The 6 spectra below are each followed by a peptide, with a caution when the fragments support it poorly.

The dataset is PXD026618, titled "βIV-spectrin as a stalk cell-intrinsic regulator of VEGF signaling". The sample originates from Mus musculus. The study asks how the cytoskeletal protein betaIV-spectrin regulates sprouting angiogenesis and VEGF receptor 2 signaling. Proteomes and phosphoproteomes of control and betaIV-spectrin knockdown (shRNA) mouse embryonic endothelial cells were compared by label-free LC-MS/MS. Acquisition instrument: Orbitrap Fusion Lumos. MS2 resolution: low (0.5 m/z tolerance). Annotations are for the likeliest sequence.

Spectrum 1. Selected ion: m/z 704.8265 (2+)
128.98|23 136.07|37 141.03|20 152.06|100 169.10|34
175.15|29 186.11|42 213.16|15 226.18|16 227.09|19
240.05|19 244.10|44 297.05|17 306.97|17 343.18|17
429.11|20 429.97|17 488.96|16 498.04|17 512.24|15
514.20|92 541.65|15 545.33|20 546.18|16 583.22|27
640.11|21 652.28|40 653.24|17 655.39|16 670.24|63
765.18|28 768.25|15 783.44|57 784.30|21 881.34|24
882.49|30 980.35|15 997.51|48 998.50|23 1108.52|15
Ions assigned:
169.10 → b2-NH3
175.15 → y1
186.11 → b2
297.05 → b3-NH3
429.11 → b4
514.20 → y4
583.22 → y5-H3PO4
670.24 → y6-H3PO4
768.25 → y6
783.44 → y7-H3PO4
784.30 → y7-H3PO4 isotope
881.34 → y7
882.49 → y8-H3PO4
980.35 → y8
997.51 → y9-H3PO4
998.50 → y9-H3PO4 isotope
Peptide: GQQDVLSS(+79.97)PLER 90% / GQQDVLS(+79.97)SPLER 5%
Too few site-determining ions to place the modification firmly.

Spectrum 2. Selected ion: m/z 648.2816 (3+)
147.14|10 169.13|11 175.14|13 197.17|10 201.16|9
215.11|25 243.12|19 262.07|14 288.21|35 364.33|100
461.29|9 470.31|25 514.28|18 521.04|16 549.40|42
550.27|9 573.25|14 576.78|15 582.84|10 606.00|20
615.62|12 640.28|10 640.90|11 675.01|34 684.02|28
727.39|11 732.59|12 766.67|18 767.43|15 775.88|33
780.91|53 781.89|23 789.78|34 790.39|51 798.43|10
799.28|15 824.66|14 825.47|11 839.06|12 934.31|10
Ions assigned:
169.13 → a2
175.14 → y1
197.17 → b2
288.21 → y2
364.33 → b3 or y6++
461.29 → y8-H2O++ or b4-H2O
470.31 → y8++
514.28 → y4
521.04 → y9++
549.40 → y10++
606.00 → y11++
684.02 → y13-H3PO4++
727.39 → y6
790.39 → y14++
Peptide: VPS(+79.97)DSS(+79.97)LGTPDGRPELR 60% / VPSDS(+79.97)S(+79.97)LGTPDGRPELR 35% / VPS(+79.97)DS(+79.97)SLGTPDGRPELR 5%
Too few site-determining ions to place the modification firmly.

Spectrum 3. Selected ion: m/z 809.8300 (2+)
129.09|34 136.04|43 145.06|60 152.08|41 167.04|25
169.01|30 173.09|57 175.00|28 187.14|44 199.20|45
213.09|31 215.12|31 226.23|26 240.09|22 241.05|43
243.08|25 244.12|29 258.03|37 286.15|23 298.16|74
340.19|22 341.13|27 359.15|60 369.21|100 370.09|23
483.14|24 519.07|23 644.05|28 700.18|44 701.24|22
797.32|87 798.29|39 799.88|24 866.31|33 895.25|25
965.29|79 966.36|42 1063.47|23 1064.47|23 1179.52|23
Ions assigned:
145.06 → a2
173.09 → b2
175.00 → y1
226.23 → b3-H2O
244.12 → b3
341.13 → b4-H2O
359.15 → b4
797.32 → y8-H3PO4
798.29 → y7
895.25 → y8
1063.47 → b11 or y10-H3PO4
Peptide: TAADVVS(+79.97)PGANS(+79.97)VDR 99%

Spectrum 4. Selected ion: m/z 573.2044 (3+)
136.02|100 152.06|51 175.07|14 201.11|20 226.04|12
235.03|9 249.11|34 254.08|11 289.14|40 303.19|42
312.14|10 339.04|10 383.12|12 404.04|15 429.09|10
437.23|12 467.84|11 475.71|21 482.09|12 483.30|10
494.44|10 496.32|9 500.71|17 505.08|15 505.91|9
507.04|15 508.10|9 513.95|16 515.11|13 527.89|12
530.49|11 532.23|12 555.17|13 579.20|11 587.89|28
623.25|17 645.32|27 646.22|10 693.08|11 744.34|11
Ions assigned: nothing assigned
Peptide: no confident match

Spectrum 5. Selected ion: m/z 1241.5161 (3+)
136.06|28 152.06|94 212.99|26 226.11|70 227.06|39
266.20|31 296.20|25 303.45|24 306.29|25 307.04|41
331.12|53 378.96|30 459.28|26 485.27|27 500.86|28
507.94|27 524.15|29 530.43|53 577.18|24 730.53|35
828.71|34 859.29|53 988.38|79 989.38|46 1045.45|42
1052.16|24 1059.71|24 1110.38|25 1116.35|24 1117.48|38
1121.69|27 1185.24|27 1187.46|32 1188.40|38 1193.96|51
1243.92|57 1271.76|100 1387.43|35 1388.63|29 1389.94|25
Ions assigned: nothing assigned
Peptide: not identified

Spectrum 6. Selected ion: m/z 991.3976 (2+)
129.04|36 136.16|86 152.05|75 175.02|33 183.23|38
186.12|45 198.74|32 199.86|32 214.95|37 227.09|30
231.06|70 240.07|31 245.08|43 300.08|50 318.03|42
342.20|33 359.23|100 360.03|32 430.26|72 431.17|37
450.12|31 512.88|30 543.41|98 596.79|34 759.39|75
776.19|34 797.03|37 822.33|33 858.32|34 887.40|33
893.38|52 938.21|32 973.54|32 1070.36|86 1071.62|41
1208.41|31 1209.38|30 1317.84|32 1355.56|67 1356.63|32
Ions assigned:
175.02 → y1
231.06 → b2
300.08 → b3-H2O
318.03 → b3
359.23 → y3
430.26 → y4
543.41 → y5
759.39 → y7
858.32 → y8
973.54 → y9
1070.36 → y10
Peptide: DDSIFS(+79.97)S(+79.97)PDVTDIAPSR 99%